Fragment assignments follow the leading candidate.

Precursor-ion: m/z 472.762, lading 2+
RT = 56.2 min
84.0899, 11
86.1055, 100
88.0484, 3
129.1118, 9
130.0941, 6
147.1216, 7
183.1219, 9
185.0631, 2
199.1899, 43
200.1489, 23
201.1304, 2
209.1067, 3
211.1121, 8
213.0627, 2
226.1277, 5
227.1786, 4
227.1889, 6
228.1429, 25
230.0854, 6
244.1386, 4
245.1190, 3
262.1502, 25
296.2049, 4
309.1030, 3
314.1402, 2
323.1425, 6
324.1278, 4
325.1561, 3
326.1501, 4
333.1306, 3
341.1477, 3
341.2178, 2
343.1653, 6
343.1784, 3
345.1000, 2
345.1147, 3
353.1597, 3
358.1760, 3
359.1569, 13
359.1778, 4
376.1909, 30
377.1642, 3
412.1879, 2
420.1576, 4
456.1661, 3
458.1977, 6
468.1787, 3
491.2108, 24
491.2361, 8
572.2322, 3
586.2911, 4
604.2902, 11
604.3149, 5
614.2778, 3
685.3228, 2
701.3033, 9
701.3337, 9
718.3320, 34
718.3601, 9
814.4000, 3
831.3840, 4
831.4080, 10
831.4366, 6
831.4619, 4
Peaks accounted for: b2 227.18, b3 341.22, internal-DND 345.10, y3-H2O 358.18, y3-NH3 359.16, y4 491.21, y5-H2O 586.29, y5 604.29, y6-NH3 701.30, y6 718.33, y7-NH3 814.40, y7 831.41
Top candidate: ILNLDNDK
Confidence: high
Bonds covered: 4 of 7
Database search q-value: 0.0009
From protein: Transcription elongation factor GreA (greA, P64275)
Residues: 93-100
Neutral mass: 943.509 Da

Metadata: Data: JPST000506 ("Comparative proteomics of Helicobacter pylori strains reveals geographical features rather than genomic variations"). Recorded for this sample: organism: Helicobacter pylori. Cleaved with trypsin.